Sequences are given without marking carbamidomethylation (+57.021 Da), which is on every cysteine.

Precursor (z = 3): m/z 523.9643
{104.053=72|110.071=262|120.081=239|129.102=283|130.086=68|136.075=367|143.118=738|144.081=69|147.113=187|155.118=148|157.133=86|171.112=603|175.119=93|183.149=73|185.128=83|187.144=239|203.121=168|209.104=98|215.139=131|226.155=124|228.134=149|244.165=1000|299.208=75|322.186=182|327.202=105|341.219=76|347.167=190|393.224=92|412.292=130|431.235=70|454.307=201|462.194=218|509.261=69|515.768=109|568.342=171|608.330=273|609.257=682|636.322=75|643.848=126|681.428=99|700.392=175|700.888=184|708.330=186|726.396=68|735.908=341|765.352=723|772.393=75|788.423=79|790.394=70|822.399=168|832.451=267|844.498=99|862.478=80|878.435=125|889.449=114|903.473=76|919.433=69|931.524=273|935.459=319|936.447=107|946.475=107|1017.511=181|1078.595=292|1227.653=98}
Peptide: VALAHFSYINPLPK (99%)
Chemical formula: C76H116N18O18 | Monoisotopic mass: 1568.8715 Da | Bonds covered: 12 of 13 | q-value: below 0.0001
Assignments: y(2) at 244.165, a(2) at 143.118, b(2) at 171.112, immonium Y at 136.075, y(13)^2 at 735.908, y(9) at 1078.595, y(1)-18 at 129.102, y(8) at 931.524, y(10)^2 at 608.330, immonium H at 110.071, immonium F at 120.081, y(4) at 454.307, y(1) at 147.113, y(12)^2 13C at 700.888, internal LAH at 322.186, y(12)^2 at 700.392, y(5) at 568.342, internal IN at 228.134, y(11)^2 at 643.848, y(2)-18 at 226.155, b(8) at 889.449, y(6) at 681.428, y(7) at 844.498, internal AH at 209.104, internal ALAH at 393.224, internal AL-28 at 157.133, internal AL at 185.128, y(6)^2 at 341.219, b(7) at 726.396, y(1)-17 at 130.086

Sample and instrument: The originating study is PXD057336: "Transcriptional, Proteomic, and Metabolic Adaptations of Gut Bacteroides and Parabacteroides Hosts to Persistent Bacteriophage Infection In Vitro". The peptides come from proteins digested with trypsin. Setup: Orbitrap Exploris 480, HCD.